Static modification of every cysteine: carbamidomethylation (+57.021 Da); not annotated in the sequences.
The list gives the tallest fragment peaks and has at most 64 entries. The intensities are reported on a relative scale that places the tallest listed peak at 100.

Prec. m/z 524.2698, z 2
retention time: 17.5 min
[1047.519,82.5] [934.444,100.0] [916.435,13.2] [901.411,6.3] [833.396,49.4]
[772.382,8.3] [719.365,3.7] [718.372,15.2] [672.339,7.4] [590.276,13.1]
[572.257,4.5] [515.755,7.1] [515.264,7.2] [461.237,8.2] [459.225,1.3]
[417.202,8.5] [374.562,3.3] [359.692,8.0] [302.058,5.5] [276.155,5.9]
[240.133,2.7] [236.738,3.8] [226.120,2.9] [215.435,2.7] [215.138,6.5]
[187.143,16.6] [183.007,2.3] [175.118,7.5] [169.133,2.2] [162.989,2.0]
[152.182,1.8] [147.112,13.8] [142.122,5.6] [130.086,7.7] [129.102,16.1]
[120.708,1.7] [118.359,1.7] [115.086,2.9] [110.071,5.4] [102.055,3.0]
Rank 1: LTDKENAEK
Certainty: 0.99
PTMs: none | Formula: C43H74N12O18 | Theoretical neutral mass: 1046.5244 Da | Error: +0.6 ppm | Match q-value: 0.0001
Ion assignments:
[1047.519,82.5](?) [934.444,100.0](y8) [916.435,13.2](y8-H2O) [901.411,6.3](?) [833.396,49.4](y7)
[772.382,8.3](b7) [719.365,3.7](?) [718.372,15.2](y6) [672.339,7.4](?) [590.276,13.1](y5)
[572.257,4.5](?) [515.755,7.1](parent-NH3 2+) [515.264,7.2](parent-H2O 2+) [461.237,8.2](y4) [459.225,1.3](?)
[417.202,8.5](y7 2+) [374.562,3.3](?) [359.692,8.0](y6 2+) [302.058,5.5](?) [276.155,5.9](y2)
[240.133,2.7](?) [236.738,3.8](?) [226.120,2.9](?) [215.435,2.7](?) [215.138,6.5](b2)
[187.143,16.6](a2) [183.007,2.3](?) [175.118,7.5](?) [169.133,2.2](?) [162.989,2.0](?)
[152.182,1.8](?) [147.112,13.8](y1) [142.122,5.6](?) [130.086,7.7](y1-NH3) [129.102,16.1](y1-H2O)
[120.708,1.7](?) [118.359,1.7](?) [115.086,2.9](?) [110.071,5.4](?) [102.055,3.0](immonium E)

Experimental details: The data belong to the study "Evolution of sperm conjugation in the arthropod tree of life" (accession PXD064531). Sample details: organism: Cuerna striata; material: spermatostyles (pooled from several males); extract: SDS-PAGE gel slice, in-gel tryptic digest; fraction: gel slice 4. The enzyme used for digestion was trypsin. The spectra were recorded on Orbitrap Fusion Lumos.